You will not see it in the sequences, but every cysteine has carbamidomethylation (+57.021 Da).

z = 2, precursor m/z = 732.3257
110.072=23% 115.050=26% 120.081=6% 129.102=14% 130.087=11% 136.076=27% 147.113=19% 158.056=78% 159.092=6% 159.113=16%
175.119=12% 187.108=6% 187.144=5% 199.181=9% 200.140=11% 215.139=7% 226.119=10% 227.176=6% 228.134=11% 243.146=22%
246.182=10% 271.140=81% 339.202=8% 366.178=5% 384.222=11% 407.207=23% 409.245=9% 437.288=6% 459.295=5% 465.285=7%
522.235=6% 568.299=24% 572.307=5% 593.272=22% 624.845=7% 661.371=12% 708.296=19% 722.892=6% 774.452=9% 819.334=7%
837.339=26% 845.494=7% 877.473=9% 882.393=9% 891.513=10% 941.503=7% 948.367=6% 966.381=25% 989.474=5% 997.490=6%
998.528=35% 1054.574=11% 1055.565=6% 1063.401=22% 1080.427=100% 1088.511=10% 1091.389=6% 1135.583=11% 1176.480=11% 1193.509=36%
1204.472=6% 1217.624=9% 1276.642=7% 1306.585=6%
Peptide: (carb)-NIINEEDADTMR
ID confidence: 99%
Modifications: carbamylation on the N-terminus
Elemental formula: C57H94N18O25S
Precursor mass error: +0.7 ppm
Backbone bonds with an ion: 10 of 11
Protein match: Remodeling and spacing factor 1 (RSF1, Q96T23)
Taxon: Homo sapiens
Neutral mass: 1462.637 Da
Stretches of unproven order: T10-M11
Marked peaks:
158.056  b1
175.119  y1
199.181  internal-II-CO
200.140  internal-IN-CO
227.176  internal-II
228.134  internal-IN
243.146  a2
271.140  b2
384.222  b3
407.207  y3
522.235  y4
593.272  y5
708.296  y6
819.334  y7-H2O
837.339  y7
948.367  y8-H2O
966.381  y8
1063.401  y9-NH3
1080.427  y9
1176.480  y10-NH3
1193.509  y10
1306.585  y11

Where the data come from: This one is from Homo sapiens. Recorded for this sample: strain: U2OS; treatment: untreated; time: 0 h; extract: His10-SUMO-2 conjugate purification (denaturing). The digesting enzyme was trypsin. Fragmentation type: HCD.